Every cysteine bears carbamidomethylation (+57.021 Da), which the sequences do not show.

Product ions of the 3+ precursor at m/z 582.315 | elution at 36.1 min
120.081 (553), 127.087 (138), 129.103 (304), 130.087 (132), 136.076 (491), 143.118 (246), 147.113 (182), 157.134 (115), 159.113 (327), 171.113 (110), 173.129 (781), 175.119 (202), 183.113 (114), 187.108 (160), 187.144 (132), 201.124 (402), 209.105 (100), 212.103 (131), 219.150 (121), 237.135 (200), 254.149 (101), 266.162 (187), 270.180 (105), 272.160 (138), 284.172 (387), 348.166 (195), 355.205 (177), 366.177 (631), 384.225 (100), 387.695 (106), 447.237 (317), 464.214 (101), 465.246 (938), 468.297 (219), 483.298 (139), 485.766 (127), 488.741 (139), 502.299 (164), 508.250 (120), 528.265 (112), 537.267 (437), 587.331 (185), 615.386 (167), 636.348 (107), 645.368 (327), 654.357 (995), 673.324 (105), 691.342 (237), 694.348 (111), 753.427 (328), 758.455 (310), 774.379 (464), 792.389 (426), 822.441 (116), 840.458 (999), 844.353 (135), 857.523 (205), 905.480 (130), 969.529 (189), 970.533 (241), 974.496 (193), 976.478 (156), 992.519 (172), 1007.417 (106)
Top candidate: EVHVPETISVADLAHK, very high
Modified residues: none
Elemental formula: C77H125N21O25
Calculated monoisotopic mass: 1743.9155 Da
Matched intensity: 57%
Bonds covered: 10 of 15
Source protein: Translation initiation factor IF-2 (infB, A0A107YM86)
Position in protein: 387-402
Precursor neutral mass: 1743.923 Da
Residues whose order the peaks leave open: E1-H3, P5-E6, A11-D12, L13-A14
Labelled peaks: 129.103 = y1-H2O, 130.087 = y1-NH3, 143.118 = VA-CO internal, 147.113 = y1, 159.113 = SV-CO internal, 171.113 = VA internal, 187.108 = SV internal, 201.124 = a2, 209.105 = AH internal, 237.135 = VH internal, 266.162 = y2-H2O, 284.172 = y2, 348.166 = b3-H2O, 366.177 = b3, 387.695 = b7-H2O(2+), 447.237 = b4-H2O, 465.246 = b4, 468.297 = y4, 528.265 = PETIS internal, 636.348 = y6-H2O, 654.357 = y6, 691.342 = b6, 753.427 = y7, 774.379 = b7-H2O, 792.389 = b7, 822.441 = y8-H2O, 840.458 = y8, 905.480 = b8, 974.496 = b9-H2O

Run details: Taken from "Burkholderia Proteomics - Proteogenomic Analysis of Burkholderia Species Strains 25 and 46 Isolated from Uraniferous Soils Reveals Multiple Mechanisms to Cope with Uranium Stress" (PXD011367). The sample material stems from Burkholderia sp. H5.7(2011). Digestion protease: trypsin. Note that the instrument was Q Exactive.